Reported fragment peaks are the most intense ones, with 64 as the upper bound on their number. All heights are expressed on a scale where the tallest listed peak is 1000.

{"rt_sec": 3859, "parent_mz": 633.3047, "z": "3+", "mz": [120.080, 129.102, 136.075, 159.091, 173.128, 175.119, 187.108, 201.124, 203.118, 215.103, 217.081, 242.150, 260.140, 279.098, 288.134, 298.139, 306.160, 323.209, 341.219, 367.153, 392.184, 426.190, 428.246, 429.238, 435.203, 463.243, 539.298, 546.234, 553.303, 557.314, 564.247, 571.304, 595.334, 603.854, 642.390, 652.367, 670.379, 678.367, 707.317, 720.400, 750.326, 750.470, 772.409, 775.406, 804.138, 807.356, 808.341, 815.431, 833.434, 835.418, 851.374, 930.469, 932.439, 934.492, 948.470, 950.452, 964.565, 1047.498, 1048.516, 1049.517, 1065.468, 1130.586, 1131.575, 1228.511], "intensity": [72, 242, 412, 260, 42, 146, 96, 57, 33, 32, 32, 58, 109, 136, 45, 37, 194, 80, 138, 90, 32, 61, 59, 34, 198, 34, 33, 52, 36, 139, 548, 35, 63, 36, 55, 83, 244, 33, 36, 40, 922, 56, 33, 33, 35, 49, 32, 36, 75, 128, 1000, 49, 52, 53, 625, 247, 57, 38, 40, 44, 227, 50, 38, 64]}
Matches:
#1 (+42.01)-AKVSELYDVTWEEMR (highly likely, 85%)
Mass error: -0.3 ppm
Explained intensity: 76%
Taxon: Homo sapiens
Explained peaks:
136.075 imm. Y
159.091 imm. W
173.128 int(VT-CO)
175.119 y1
187.108 int(VS)
201.124 int(VT)
215.103 int(DV)
217.081 int(SE)
242.150 b2
260.140 int(TW-CO)
279.098 int(YD)
288.134 int(TW)
306.160 y2
323.209 b3-H2O
341.219 b3
367.153 y5-NH3²⁺
392.184 int(LYD)
426.190 y6²⁺
428.246 b4
429.238 int(VSEL)
435.203 y3
546.234 y4-H2O
564.247 y4
652.367 b6-H2O
670.379 b6
750.326 y5
815.431 b7-H2O
833.434 b7
851.374 y6
932.439 y7-H2O
948.470 b8
1065.468 y8
1130.586 b10-H2O

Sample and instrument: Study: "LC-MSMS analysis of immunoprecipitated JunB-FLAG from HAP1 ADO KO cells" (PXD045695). The sample was prepared from Homo sapiens. Digest: trypsin. How were the spectra acquired? On Orbitrap Eclipse, using HCD.